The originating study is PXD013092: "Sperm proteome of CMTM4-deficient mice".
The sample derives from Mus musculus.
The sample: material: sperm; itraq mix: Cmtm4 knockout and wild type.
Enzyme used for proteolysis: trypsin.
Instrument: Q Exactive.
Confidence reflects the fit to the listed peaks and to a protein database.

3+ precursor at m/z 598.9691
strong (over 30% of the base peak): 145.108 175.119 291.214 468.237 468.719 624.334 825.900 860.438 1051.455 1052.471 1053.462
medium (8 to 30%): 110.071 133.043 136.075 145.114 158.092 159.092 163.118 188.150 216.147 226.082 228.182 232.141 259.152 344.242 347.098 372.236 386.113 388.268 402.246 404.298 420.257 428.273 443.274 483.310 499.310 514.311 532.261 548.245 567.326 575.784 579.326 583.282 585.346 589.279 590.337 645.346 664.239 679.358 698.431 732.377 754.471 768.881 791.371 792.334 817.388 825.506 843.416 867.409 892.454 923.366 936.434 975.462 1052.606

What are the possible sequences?
[+144.1021]-NSSDK[+144.1021]DQSLGNWR
Match confidence: 0.99

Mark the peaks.
  175.119 y1
  145.108 cleaved tag
  860.438 y7
  624.334 y9^2
  468.237 b6^2
  768.881 y12^2
  532.261 y4
  732.377 y6
  159.092 immonium W
  843.416 y7-NH3
  548.245 b4
  975.462 y8
  259.152 b1
  158.092 y1-NH3
  645.346 y5
  575.784 b8^2